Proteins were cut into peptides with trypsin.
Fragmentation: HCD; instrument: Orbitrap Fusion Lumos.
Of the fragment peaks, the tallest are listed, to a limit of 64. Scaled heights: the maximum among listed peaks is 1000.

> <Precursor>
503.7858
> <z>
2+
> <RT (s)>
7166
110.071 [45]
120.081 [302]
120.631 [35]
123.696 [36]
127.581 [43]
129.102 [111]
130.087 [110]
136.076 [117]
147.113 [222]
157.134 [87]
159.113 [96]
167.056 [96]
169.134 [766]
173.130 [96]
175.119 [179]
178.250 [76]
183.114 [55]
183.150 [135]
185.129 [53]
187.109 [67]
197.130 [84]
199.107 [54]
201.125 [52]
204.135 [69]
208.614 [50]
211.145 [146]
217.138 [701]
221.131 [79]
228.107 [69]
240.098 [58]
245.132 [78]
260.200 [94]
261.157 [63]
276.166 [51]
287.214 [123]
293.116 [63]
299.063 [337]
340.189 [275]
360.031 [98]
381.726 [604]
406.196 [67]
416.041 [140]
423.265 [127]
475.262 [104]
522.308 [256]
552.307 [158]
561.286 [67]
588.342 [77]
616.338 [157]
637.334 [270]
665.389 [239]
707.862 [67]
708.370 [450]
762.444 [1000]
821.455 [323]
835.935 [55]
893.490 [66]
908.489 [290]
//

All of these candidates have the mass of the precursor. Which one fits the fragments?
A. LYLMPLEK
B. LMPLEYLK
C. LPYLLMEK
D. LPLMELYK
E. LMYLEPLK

LMPLEYLK (B).

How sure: almost certain
Peak annotations:
y1-H2O: 129.102
y1-NH3: 130.087
imm Y: 136.076
y1: 147.113
a2: 217.138
b2: 245.132
y2: 260.200
PLE internal: 340.189
y6²⁺: 381.726
y3: 423.265
y4: 552.307
PLEYL internal: 616.338
y5: 665.389
y6: 762.444
y7: 893.490
Likely also present: VSIADFSLR/2 at m/z 504.28, with y1 175.119, b2 187.109, y4 522.308, y5 637.334, y6 708.370, y7 821.455, y8 908.489